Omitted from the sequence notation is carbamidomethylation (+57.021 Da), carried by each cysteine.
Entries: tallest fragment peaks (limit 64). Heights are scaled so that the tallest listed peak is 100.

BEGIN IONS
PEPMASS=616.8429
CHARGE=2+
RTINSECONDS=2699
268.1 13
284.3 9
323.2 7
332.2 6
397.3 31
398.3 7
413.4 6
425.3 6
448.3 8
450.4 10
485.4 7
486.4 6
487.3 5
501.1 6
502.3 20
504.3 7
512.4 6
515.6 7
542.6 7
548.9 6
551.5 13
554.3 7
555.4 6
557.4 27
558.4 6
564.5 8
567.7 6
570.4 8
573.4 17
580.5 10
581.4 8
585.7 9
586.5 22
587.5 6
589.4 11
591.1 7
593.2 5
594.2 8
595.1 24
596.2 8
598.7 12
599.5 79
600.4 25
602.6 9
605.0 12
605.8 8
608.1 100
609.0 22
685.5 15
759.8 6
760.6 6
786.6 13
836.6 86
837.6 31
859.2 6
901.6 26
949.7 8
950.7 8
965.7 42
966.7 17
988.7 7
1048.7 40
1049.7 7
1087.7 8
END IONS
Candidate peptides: {"MK(+8)EPLNVEVR(+10)": "99%"}
Modifications: a heavy SILAC label on K2 and a heavy SILAC label on R10; Monoisotopic mass: 1231.6714 Da; Mass error: -0.1 ppm; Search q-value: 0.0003; Source protein: DNA ligase (ligA, A6QID2); Position in protein: 156-165; Neutral mass: 1231.671 Da; Order not shown by the fragments: P4-N6
Peak assignments:
  284.3 y(2)
  413.4 y(3)
  512.4 y(4)
  836.6 y(7)
  965.7 y(8)
  551.5 y(9)^2
  268.1 b(2)
  397.3 b(3)
  949.7 b(8)
  1048.7 b(9)
  589.4 b(5)-18
  608.1 parent-18^2
  398.3 b(3)+i
  837.6 y(7)+i
  966.7 y(8)+i
  1049.7 b(9)+i

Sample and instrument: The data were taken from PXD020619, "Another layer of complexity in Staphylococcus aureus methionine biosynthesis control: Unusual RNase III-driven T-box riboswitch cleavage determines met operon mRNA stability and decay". Source species: Staphylococcus aureus subsp. aureus str. Newman. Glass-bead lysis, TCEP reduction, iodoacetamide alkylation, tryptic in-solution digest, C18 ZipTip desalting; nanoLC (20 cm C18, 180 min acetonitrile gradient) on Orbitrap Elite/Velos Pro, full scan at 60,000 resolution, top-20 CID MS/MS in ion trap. Proteins were digested with trypsin. Ions fragmented via CID. MS2 resolution: low (0.5 m/z tolerance).